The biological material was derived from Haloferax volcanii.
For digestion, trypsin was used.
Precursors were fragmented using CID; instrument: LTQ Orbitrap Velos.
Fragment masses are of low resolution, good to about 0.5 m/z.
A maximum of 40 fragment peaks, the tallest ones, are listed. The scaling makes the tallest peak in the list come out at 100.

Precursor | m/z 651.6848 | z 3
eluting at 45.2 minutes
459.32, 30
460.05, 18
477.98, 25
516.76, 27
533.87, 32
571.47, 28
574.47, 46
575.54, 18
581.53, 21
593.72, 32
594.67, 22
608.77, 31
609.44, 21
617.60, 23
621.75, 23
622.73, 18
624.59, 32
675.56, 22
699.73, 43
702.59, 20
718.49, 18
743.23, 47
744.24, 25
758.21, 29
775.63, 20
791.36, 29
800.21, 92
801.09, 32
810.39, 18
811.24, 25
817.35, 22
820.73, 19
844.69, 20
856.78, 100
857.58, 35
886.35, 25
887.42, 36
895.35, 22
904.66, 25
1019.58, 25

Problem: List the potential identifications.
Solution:
#1 QLINSHVEDNTKAAALTK [99%]

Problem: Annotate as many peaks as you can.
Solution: y9^2 = 459.32, y10^2 = 516.76, y15^3 = 533.87, y16^3 = 571.47, y6 = 574.47, y6+i = 575.54, y11^2 = 581.53, y13^2 = 699.73, y7 = 702.59, y14^2 = 743.23, y15^2 = 800.21, b16-H2O^2 = 844.69, y16^2 = 856.78

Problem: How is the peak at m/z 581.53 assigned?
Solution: m/z 581.53 is assigned as y11^2, that is, the last 11 residues (EDNTKAAALTK), charge 2+.

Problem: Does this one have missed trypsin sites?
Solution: 1 missed, following K12.

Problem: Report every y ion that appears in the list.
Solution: y6, y7, y9, y10, y11, y13, y14, y15 and y16.

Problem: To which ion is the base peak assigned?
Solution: The peak at m/z 856.78 is the ion y16^2, which here means the last 16 residues (INSHVEDNTKAAALTK), charge 2+.